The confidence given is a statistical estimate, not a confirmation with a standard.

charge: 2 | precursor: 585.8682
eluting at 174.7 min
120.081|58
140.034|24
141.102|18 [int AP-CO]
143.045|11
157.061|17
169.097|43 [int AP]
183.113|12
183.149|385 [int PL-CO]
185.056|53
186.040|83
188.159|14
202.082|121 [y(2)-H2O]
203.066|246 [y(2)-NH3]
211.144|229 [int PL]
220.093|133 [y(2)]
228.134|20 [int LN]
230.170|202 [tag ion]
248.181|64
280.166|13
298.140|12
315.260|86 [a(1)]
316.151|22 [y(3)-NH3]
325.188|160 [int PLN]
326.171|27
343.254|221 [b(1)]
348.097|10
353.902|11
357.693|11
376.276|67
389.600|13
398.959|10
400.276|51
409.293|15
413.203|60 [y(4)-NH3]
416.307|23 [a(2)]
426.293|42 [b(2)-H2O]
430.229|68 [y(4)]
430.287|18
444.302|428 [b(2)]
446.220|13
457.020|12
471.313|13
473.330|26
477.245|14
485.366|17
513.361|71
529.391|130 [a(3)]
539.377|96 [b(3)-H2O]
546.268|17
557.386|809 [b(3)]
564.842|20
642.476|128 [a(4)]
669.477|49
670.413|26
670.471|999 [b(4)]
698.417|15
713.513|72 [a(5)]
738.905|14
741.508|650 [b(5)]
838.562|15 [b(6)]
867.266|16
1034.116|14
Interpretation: [+229.1629]-LTLLAPLNS 0.99
Elemental formula: C51[13C]4H96N11[15N]O15; Calculated mass: 1169.7223 Da; Precursor error: -0.4 ppm; Matched intensity: 85%; Bond coverage: 7 of 8; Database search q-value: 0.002; Organism: Homo sapiens; Cleavage: one end was not made by the enzyme; Residues the ladder does not order: N8-S9

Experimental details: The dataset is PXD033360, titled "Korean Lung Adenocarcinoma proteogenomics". The analysed material came from Homo sapiens. Conditions of this sample: material: lung tissue; clinical group: never-smoker lung adenocarcinoma without EGFR or ALK alteration; extract: tryptic peptides, high-pH reversed-phase fraction, global proteome; fraction: 5. enzyme=trypsin. Note that the data were acquired on Q Exactive with HCD fragmentation.